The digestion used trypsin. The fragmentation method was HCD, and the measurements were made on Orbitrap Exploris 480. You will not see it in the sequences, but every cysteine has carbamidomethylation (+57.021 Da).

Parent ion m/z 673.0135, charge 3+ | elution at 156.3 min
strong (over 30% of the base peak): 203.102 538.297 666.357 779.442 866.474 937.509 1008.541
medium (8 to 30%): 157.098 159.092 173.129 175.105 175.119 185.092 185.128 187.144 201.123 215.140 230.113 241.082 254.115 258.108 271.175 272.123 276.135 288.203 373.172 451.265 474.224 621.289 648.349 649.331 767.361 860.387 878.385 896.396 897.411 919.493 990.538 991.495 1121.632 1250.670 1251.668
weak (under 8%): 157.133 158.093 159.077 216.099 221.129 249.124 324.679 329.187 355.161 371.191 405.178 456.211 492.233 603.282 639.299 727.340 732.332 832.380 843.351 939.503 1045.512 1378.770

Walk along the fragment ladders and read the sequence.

Charge 3+ and m/z 673.0135 put the neutral mass of the precursor at 2016.019 Da.

y ions in order from the C-terminus, measured from water plus a proton (19.018):
y1 175.119: +156.101 = R
y2 288.203: +113.084 = L/I
y3 451.265: +163.062 = Y
y4 538.297: +87.032 = S
y5 666.357: +128.060 = Q
y6 779.442: +113.085 = L/I
y7 866.474: +87.032 = S
y8 937.509: +71.035 = A
y9 1008.541: +71.032 = A
y10 1121.632: +113.091 = L/I
y11 1250.670: +129.038 = E
Between the last y ion and the whole peptide (MH+): 766.36 = a stretch that the mass alone does not identify

From a start of one proton (1.007), the b ions read from the N-terminal end:
b2 203.102: +202.095 = a mass that would fit A + M, or T + T
b? 492.233: +289.131 = a stretch that the mass alone does not identify
b? 639.299: +147.066 = F
b? 767.361: +128.062 = Q
b? 896.396: +129.035 = E

Putting the steps together: {202.095}{289.131}FQELAASLQSYLR. This is not a full sequence. L is written for L/I.

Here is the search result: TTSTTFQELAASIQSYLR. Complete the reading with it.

202.095 Da is TT, whose residues add up to 202.095.
289.131 Da is STT, whose residues add up to 289.127.
The peptide's calculated mass is 2016.016 Da.

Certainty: 99%
Annotation:
internal-LA-CO	157.133
y1-NH3	158.093
internal-AS	159.077
internal-SI-CO	173.129
a2	175.105
y1	175.119
b2-H2O	185.092
internal-LA	185.128
internal-SI	201.123
b2	203.102
internal-QS	216.099
internal-TF-CO	221.129
internal-AAS	230.113
internal-TF	249.124
internal-QE	258.108
y2-NH3	271.175
b3-H2O	272.123
internal-FQ	276.135
y2	288.203
y5-H2O²⁺	324.679
internal-QEL	371.191
b4-H2O	373.172
internal-FQE	405.178
y3	451.265
b5-H2O	474.224
b5	492.233
y4	538.297
b6-H2O	621.289
b6	639.299
y5-H2O	648.349
y5-NH3	649.331
y5	666.357
b7	767.361
y6	779.442
y7	866.474
b8-H2O	878.385
b8	896.396
y8-H2O	919.493
y8	937.509
y9-H2O	990.538
y9	1008.541
y10	1121.632
y11	1250.670
y11 iso1	1251.668